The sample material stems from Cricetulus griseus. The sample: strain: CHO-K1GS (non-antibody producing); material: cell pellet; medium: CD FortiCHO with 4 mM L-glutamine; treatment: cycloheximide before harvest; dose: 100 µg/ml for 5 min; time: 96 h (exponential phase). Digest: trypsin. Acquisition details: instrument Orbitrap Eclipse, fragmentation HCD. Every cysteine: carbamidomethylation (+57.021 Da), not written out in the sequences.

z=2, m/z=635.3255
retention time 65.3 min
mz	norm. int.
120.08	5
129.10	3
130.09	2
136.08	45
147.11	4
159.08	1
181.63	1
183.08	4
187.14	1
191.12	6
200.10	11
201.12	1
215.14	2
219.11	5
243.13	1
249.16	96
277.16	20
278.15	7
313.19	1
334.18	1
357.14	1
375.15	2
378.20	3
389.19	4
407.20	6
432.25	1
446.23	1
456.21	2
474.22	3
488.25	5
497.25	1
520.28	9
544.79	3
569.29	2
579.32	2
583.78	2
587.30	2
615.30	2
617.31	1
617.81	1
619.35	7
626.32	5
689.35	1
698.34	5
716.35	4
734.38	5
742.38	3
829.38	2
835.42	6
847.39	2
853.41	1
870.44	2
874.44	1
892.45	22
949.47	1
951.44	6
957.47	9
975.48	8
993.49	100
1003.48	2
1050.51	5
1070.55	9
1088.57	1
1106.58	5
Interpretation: YITGTDVLEMK [99%]
Modifications: none | Formula: C56H92N12O19S | Theoretical neutral mass: 1268.6322 Da | Matched intensity: 78% | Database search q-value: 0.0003
Peak assignments: 129.10 -> y(1)-H2O; 130.09 -> y(1)-NH3; 136.08 -> immonium Y; 147.11 -> y(1); 159.08 -> internal TG; 187.14 -> internal IT-CO; 215.14 -> internal IT; 243.13 -> internal LE; 249.16 -> a(2); 277.16 -> b(2); 278.15 -> y(2); 375.15 -> internal TGTD; 378.20 -> b(3); 389.19 -> y(3)-H2O; 407.20 -> y(3); 488.25 -> y(9)-H2O²⁺; 497.25 -> y(9)²⁺; 520.28 -> y(4); 544.79 -> y(10)-H2O²⁺; 619.35 -> y(5); 626.32 -> precursor-H2O²⁺; 734.38 -> y(6); 835.42 -> y(7); 874.44 -> y(8)-H2O; 892.45 -> y(8); 975.48 -> y(9)-H2O; 993.49 -> y(9); 1088.57 -> y(10)-H2O; 1106.58 -> y(10)